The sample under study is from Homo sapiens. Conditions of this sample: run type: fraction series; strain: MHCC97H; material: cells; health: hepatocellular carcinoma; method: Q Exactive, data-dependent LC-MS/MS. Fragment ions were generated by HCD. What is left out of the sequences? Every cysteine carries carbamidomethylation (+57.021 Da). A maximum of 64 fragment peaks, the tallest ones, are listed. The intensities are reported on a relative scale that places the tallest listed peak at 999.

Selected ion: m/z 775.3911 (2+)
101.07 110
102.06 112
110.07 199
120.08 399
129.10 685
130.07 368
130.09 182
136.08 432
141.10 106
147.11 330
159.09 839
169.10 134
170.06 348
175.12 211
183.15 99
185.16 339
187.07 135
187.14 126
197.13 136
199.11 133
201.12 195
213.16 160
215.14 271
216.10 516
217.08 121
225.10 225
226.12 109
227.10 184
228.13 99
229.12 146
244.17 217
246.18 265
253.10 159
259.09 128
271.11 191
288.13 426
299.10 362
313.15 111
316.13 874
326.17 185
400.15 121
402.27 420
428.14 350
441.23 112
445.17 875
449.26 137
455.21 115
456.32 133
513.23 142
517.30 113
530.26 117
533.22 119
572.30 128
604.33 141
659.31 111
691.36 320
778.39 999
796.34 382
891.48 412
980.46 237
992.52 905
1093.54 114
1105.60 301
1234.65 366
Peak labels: 147.11 is y1 +K, 246.18 is y2 +V, 402.27 is y4 +GV, 517.30 is y5 +D, 604.33 is y6 +S, 691.36 is y7 +S, 778.39 is y8 +S, 891.48 is y9 +I, 992.52 is y10 +T, 1105.60 is y11 +I, 1234.65 is y12 +E, 316.13 is b2 +WE, 445.17 is b3 +E, 659.31 is b5 +IT, 129.10 is y1-H2O, 130.09 is y1-NH3, 288.13 is a2, 187.14 is IT-CO internal, 197.13 is IT-H2O internal, 201.12 is IS internal, 215.14 is IT internal, 259.09 is EE internal, 102.06 is imm E, 159.09 is imm W
Putative peptide: WEEITISSSDGVVK
Confidence in the match: 99%
Elemental formula: C68H108N16O25
Theoretical neutral mass: 1548.7672 Da
Precursor error: +0.3 ppm
Bonds covered: 11 of 13
From protein: Plectin (PLEC, Q15149)
Location: 4315-4328
Species: Homo sapiens
Neutral mass: 1548.768 Da